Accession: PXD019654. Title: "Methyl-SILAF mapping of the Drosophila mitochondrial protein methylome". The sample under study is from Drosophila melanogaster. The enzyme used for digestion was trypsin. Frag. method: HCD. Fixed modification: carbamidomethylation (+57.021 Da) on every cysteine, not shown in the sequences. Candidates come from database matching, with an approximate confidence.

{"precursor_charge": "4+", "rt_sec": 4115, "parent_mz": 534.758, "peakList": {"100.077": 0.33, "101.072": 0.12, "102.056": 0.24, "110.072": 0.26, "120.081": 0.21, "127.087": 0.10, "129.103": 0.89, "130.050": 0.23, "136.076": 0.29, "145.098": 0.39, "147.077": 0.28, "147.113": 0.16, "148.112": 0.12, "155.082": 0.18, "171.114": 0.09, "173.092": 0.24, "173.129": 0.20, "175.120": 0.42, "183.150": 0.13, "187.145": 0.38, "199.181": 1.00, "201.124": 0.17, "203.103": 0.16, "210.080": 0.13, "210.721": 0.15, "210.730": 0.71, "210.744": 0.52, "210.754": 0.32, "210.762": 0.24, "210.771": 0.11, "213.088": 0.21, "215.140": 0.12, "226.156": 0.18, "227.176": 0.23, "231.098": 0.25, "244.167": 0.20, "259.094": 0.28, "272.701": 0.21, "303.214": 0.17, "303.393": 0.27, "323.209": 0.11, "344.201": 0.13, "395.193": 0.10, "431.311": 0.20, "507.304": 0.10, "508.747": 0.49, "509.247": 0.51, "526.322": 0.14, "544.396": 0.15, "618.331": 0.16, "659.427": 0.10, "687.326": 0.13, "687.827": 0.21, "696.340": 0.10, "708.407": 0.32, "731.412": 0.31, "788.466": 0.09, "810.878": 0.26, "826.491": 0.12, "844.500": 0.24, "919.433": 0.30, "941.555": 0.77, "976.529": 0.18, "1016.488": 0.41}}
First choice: ATETLNDDHYGMEDIKKR [confident, 99%]
Modifications: none | Formula: C89H142N26O33S | Calculated mass: 2134.9953 Da | Share of listed intensity explained: 22% | Bond coverage: 10 of 17 | Source protein: Lon protease homolog, mitochondrial (Lon, Q7KUT2) | Location: 524-541 | Taxon: Drosophila melanogaster | Observed mass: 2135.003 Da | Residues whose order the peaks leave open: A1-T2, E3-L5, N6-D7, D8-Y10, G11-M12
Ions assigned:
| m/z | ion |
|---|---|
| 102.056 | imm(E) |
| 110.072 | imm(H) |
| 136.076 | imm(Y) |
| 145.098 | a2 |
| 155.082 | b2-18 |
| 173.092 | b2 |
| 175.120 | y1 |
| 272.701 | y4^2+ |
| 303.214 | y2 |
| 431.311 | y3 |
| 544.396 | y4 |
| 659.427 | y5 |
| 687.827 | y11-17^2+ |
| 696.340 | y11^2+ |
| 788.466 | y6 |
| 810.878 | y13^2+ |
| 976.529 | y8 |
Another precursor seems to contribute: KPLILCTPK, charge 2, m/z 535.33; its peaks: y1 147.113, b2 226.156, y2 244.167, y5 618.331, y6 731.412, b7 826.491, y7 844.500, y8 941.555